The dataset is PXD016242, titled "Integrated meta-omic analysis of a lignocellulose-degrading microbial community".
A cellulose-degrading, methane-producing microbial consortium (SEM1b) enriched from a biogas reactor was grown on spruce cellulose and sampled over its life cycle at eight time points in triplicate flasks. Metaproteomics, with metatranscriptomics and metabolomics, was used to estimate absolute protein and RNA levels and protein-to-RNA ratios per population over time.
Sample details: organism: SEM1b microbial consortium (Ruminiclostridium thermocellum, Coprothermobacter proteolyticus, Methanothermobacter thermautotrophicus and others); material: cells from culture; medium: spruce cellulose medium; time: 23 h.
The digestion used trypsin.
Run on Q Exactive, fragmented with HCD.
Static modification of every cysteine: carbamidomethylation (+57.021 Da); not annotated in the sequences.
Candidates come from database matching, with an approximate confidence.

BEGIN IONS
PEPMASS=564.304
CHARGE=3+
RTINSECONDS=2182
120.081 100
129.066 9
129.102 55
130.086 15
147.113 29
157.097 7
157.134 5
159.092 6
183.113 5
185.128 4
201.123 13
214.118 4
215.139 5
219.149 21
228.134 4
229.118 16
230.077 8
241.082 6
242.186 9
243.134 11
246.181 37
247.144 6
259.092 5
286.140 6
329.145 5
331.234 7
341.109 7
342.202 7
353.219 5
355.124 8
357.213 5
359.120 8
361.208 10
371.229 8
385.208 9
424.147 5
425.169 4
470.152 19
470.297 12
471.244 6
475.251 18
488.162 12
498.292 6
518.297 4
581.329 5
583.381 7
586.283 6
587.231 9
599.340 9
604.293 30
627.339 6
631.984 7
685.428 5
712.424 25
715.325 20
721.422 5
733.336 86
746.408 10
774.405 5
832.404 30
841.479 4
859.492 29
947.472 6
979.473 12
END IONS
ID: IKEVLEFVEENDVK (very high)
Intensity explained: 79% | Taxon: Acetivibrio thermocellus | Residues the ladder does not order: I1-K2
Fragment annotation: 120.08 -> immonium F | 129.10 -> y1-H2O+ | 130.09 -> y1-NH3+ | 147.11 -> y1+ | 201.12 -> internal EV-CO | 215.14 -> internal LE-CO | 219.15 -> internal FV-CO | 229.12 -> internal EV | 230.08 -> internal ND | 241.08 -> internal EE-H2O | 242.19 -> b2+ | 243.13 -> internal LE | 246.18 -> y2+ | 247.14 -> internal FV | 259.09 -> internal EE | 329.15 -> internal NDV | 341.11 -> internal END-H2O | 342.20 -> internal EVL | 353.22 -> b3-H2O+ | 357.21 -> internal KEV | 359.12 -> internal END | 361.21 -> y3+ | 371.23 -> b3+ | 470.30 -> b4+ | 471.24 -> internal EVLE | 475.25 -> y4+ | 488.16 -> internal EEND | 583.38 -> b5+ | 586.28 -> y5-H2O+ | 604.29 -> y5+ | 712.42 -> b6+ | 715.33 -> y6-H2O+ | 733.34 -> y6+ | 832.40 -> y7+ | 841.48 -> b7-H2O+ | 859.49 -> b7+ | 979.47 -> y8+